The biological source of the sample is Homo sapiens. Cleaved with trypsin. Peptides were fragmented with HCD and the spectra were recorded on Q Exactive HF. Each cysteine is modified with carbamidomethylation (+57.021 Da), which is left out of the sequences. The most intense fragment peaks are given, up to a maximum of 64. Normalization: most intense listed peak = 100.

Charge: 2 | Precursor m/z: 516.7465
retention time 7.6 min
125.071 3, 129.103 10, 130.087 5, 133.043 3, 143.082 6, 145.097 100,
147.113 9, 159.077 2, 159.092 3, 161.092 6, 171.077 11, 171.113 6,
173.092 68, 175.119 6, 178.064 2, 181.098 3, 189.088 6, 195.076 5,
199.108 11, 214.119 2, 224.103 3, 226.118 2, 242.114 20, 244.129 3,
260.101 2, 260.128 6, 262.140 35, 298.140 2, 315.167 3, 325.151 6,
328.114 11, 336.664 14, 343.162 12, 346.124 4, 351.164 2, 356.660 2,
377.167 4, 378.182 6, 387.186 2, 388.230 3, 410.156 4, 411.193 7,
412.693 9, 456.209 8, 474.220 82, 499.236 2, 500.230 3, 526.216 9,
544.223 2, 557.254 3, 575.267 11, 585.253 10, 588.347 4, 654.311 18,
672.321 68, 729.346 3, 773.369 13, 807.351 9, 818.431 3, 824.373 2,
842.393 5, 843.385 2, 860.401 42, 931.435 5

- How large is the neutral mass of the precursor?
  That works out to 1031.478 Da: (m/z − 1.00728) × 2.

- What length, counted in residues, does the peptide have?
  10 residues in total.

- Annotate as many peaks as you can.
  y1-H2O+ (129.10), y1-NH3+ (130.09), a2+ (145.10), y1+ (147.11), int(AS) (159.08), int(ST-CO) (161.09), int(ST-H2O) (171.08), int(TP-CO) (171.11), b2+ (173.09), int(TP-H2O) (181.10), int(ST) (189.09), int(TP) (199.11), b3-H2O+ (242.11), y2-H2O+ (244.13), b3+ (260.13), y2+ (262.14), int(PDD) (328.11), y6++ (336.66), b4-H2O+ (343.16), y3+ (377.17), y7-H2O++ (378.18), y7++ (387.19), y4-H2O+ (456.21), y4+ (474.22), int(PTPDD) (526.22), y5-H2O+ (557.25), y5+ (575.27), y6-H2O+ (654.31), y6+ (672.32), y7+ (773.37), y8-H2O+ (842.39), y8+ (860.40), y9+ (931.44)

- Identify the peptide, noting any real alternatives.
  TASTPTPDDK (firm)

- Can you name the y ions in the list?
  y1, y2, y3, y4, y5, y6, y7, y8 and y9.

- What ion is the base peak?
  That peak, m/z 145.097, is a2+: the first 2 residues (TA), charge 1+, minus CO.

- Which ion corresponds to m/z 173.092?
  Assignment for m/z 173.092: b2+, i.e. the first 2 residues (TA), charge 1+.